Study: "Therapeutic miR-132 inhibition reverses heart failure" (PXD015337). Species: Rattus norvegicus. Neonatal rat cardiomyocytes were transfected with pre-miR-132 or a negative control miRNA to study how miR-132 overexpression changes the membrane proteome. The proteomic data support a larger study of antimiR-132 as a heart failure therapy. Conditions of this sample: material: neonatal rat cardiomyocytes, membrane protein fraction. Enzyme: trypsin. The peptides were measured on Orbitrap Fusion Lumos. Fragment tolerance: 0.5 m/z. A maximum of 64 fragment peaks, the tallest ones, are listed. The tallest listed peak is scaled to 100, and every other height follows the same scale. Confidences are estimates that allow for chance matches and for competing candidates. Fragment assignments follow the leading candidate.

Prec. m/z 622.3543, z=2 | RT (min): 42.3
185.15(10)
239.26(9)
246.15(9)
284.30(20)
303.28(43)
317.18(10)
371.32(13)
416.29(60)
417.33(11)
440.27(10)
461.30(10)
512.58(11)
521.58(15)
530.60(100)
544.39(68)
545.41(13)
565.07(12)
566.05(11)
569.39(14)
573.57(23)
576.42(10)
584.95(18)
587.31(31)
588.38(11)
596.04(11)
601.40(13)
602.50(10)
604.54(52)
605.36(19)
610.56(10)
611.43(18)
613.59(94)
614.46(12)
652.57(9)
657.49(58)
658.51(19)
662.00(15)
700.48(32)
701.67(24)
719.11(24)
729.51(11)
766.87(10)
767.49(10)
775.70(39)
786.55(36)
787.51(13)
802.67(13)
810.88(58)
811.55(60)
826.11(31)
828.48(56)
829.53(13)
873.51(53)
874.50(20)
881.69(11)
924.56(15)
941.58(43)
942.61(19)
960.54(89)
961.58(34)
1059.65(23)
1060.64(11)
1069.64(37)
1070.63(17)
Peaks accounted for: {"303.28": "y2 +QR", "416.29": "y3 +I", "544.39": "y4 +Q", "657.49": "y5 +L", "786.55": "y6 +E", "873.51": "y7 +S", "960.54": "y8 +S", "1059.65": "y9 +V", "530.60": "y9++", "185.15": "b2 +LA", "284.30": "b3 +V", "371.32": "b4 +S", "587.31": "b6 +SE", "700.48": "b7 +L", "828.48": "b8 +Q", "941.58": "b9 +I", "1069.64": "b10 +Q", "440.27": "b5-H2O", "569.39": "b6-H2O", "924.56": "b9-NH3", "613.59": "p-H2O++", "417.33": "y3 isotope", "545.41": "y4 isotope", "588.38": "b6 isotope", "658.51": "y5 isotope", "787.51": "y6 isotope", "829.53": "b8 isotope", "874.50": "y7 isotope", "942.61": "b9 isotope", "961.58": "y8 isotope", "1060.64": "y9 isotope", "1070.63": "b10 isotope"}
Best hit: LAVSSELQIQR, very high, 99%
Molecular formula: C53H94N16O18
Calculated monoisotopic mass: 1242.6932 Da
Organism: Rattus norvegicus
Observed mass: 1242.694 Da
Specificity: one end was not made by the enzyme